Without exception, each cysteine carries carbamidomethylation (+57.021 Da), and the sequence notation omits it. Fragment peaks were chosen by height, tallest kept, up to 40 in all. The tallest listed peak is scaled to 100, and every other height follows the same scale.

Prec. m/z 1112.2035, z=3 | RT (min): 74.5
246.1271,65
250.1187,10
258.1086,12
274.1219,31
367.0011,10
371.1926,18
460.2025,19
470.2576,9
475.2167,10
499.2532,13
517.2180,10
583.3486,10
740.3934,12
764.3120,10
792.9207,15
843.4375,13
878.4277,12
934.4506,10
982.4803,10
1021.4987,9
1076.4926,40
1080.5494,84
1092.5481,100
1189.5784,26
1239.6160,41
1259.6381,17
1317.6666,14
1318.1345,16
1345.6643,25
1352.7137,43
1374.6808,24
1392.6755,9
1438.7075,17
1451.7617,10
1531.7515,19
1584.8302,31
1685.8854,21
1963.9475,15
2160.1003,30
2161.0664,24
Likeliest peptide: CIWGQGDGSTIPVYDTPIGKLGAAICWENR - 45%; CIWGQGDGSTIPVYDTPIGKIGAAICWENR - 45%
Mass alone cannot separate the I and L versions.
Interpreted peaks (top candidate):
246.13	a2
274.12	b2
460.20	b3
475.22	internal PVYD
517.22	b4
764.31	y5
792.92	y14++
843.44	y15++
982.48	y17++
1076.49	y9
1080.55	y19++
1189.58	y10
1259.64	y23++
1317.67	y11
1345.66	y25++
1374.68	y12
1584.83	y14
1685.89	y15
1963.95	y17
2160.10	y19

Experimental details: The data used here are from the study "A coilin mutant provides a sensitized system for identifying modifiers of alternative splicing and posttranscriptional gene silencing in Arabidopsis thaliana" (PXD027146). The material is from Arabidopsis thaliana. The sample: strain: Col-0; material: seedlings; time: 2 weeks old. Proteins were subjected to digestion with trypsin. Data were collected with HCD fragmentation on Q Exactive.